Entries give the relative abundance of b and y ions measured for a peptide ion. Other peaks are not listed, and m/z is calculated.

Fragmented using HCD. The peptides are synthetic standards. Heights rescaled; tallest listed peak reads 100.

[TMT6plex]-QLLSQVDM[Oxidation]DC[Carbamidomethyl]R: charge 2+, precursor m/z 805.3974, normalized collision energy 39
175.119/10% "y1+"
335.150/100% "y2+"
358.229/51% "b1+"
450.177/4% "y3+"
471.313/35% "b2+"
584.397/20% "b3+"
597.212/3% "y4+"
671.429/11% "b4+"
799.488/12% "b5+"
898.556/5% "b6+"
1013.583/9% "b7+"

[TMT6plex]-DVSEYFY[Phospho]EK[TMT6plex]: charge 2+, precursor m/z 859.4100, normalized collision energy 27
345.197/100% "b1+"
376.276/91% "y1+"
444.266/92% "b2+"
505.318/27% "y2+"
531.298/32% "b3+"
660.340/97% "b4+"
748.348/33% "y3+"
823.404/54% "b5+"
895.416/44% "y4+"
970.472/23% "b6+"
1058.480/67% "y5+"
1187.522/12% "y6+"
1213.502/13% "b7+"
1274.554/50% "y7+"
1342.544/30% "b8+"
1373.623/38% "y8+"

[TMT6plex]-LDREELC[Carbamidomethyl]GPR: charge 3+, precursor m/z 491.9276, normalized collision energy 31
175.119/29% "y1+"
245.116/9% "y4++"
272.172/11% "y2+"
301.658/6% "y5++"
307.695/35% "b3++"
329.193/40% "y3+"
343.254/10% "b1+"
372.216/17% "b4++"
436.737/57% "b5++"
458.281/54% "b2+"
489.224/65% "y4+"
493.279/15% "b6++"
508.751/89% "y8++"
566.264/9% "y9++"
573.295/40% "b7++"
601.805/84% "b8++"
602.308/100% "y5+"
650.332/27% "b9++"
731.350/23% "y6+"
860.393/21% "y7+"
1202.604/3% "b8+"

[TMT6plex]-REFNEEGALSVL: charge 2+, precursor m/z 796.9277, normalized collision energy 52
132.102/16% "y1+"
231.170/14% "y2+"
318.202/5% "y3+"
386.271/45% "b1+"
515.314/16% "b2+"
517.759/100% "b6++"
546.270/97% "b7++"
581.788/6% "b8++"
662.382/19% "b3+"
688.388/3% "y7+"
776.425/28% "b4+"
817.430/5% "y8+"
905.468/25% "b5+"
1034.510/19% "b6+"
1091.532/28% "b7+"
1162.569/5% "b8+"

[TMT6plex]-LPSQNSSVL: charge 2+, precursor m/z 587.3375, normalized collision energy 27
132.102/12% "y1+"
231.170/54% "y2+"
343.254/29% "b1+"
527.339/21% "b3+"
655.398/83% "b4+"
769.441/25% "b5+"
856.473/29% "b6+"
943.505/100% "b7+"
1042.573/12% "b8+"

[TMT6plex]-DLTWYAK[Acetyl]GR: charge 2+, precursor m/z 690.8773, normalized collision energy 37
175.119/45% "y1+"
232.140/12% "y2+"
345.197/100% "b1+"
402.246/7% "y3+"
458.281/29% "b2+"
462.240/1% "y7++"
473.283/13% "y4+"
559.329/37% "b3+"
636.346/15% "y5+"
745.408/23% "b4+"
822.426/10% "y6+"
908.472/11% "b5+"
923.473/9% "y7+"
979.509/7% "b6+"
1036.557/10% "y8+"

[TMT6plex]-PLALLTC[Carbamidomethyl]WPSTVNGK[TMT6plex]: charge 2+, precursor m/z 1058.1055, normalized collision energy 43
327.223/5% "b1+"
376.276/20% "y1+"
433.297/33% "y2+"
440.307/70% "b2+"
511.344/100% "b3+"
547.340/22% "y3+"
624.428/62% "b4+"
646.409/9% "y4+"
737.512/25% "b5+"
747.456/5% "y5+"
834.488/3% "y6+"
838.560/10% "b6+"
931.541/19% "y7+"
998.591/4% "b7+"
1117.620/2% "y8+"
1378.699/1% "y10+"

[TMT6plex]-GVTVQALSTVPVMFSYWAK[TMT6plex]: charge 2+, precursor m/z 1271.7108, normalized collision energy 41
287.192/50% "b1+"
376.276/58% "y1+"
386.260/62% "b2+"
447.313/39% "y2+"
487.308/99% "b3+"
586.376/61% "b4+"
633.392/29% "y3+"
714.435/100% "b5+"
785.472/71% "b6+"
796.456/10% "y4+"
883.488/9% "y5+"
898.556/35% "b7+"
985.588/20% "b8+"
1030.556/6% "y6+"
1086.636/7% "b9+"
1161.596/4% "y7+"
1357.718/10% "y9+"

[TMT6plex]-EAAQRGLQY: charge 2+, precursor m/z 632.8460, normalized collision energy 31
182.081/8% "y1+"
310.140/13% "y2+"
359.213/38% "b1+"
393.227/37% "b5++"
421.738/9% "b6++"
430.250/19% "b2+"
478.280/16% "b7++"
501.287/23% "b3+"
542.309/100% "b8++"
629.346/35% "b4+"
636.346/8% "y5+"
764.405/8% "y6+"
785.447/3% "b5+"
835.442/18% "y7+"
906.479/63% "y8+"
955.552/7% "b7+"

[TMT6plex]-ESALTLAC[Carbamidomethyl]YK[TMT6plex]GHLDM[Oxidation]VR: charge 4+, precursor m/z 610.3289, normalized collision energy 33
175.119/11% "y1+"
274.187/3% "y2+"
359.213/5% "b1+"
393.700/13% "y6++"
400.896/4% "y8+++"
421.223/14% "y3+"
422.211/9% "y7++"
446.245/9% "b2+"
455.250/8% "y9+++"
508.594/19% "y10+++"
517.282/78% "b3+"
532.273/32% "y11+++"
536.250/14% "y4+"
569.967/25% "y12+++"
597.327/22% "b12+++"
600.840/34% "y8++"
603.650/22% "y13+++"
630.366/80% "b4+"
635.022/7% "b13+++"
641.344/3% "y14+++"
649.334/21% "y5+"
673.364/11% "b14+++"
682.371/38% "y9++"
722.376/9% "b15+++"
731.414/100% "b5+"
755.399/4% "b16+++"
762.387/74% "y10++"
786.393/5% "y6+"
797.905/79% "y11++"
826.958/13% "b11++"
843.414/10% "y7+"
844.498/13% "b6+"
854.447/24% "y12++"
895.487/1% "b12++"
904.971/15% "y13++"
915.535/13% "b7+"
1075.566/2% "b8+"

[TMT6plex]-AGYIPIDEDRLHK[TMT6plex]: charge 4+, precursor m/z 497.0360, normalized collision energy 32
358.229/10% "b2+"
376.276/5% "y1+"
391.764/8% "y4++"
449.277/7% "y5++"
451.256/29% "y9+++"
513.335/2% "y2+"
513.798/13% "y6++"
521.292/78% "b3+"
562.312/1% "y12+++"
571.312/62% "y7++"
626.419/1% "y3+"
627.854/38% "y8++"
634.376/35% "b4+"
676.380/100% "y9++"

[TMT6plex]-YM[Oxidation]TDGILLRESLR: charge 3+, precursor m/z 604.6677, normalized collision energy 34
175.119/22% "y1+"
288.203/6% "y2+"
375.235/6% "y3+"
504.278/6% "y4+"
528.830/100% "y9++"
586.343/17% "y10++"
756.344/6% "b4+"
773.463/6% "y6+"
813.365/6% "b5+"

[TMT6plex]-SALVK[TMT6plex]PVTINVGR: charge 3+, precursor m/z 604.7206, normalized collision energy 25
175.119/15% "y1+"
232.140/1% "y2+"
317.202/6% "b1+"
331.209/1% "y3+"
388.239/5% "b2+"
445.252/2% "y4+"
479.328/100% "b5++"
501.323/6% "b3+"
558.336/1% "y5+"
577.389/13% "b7++"
606.885/7% "y9++"
627.913/7% "b8++"
656.419/5% "y10++"
659.383/4% "y6+"
684.455/6% "b9++"
712.961/4% "y11++"
741.476/12% "b10++"
748.480/6% "y12++"
819.521/13% "b12++"
855.505/18% "y8+"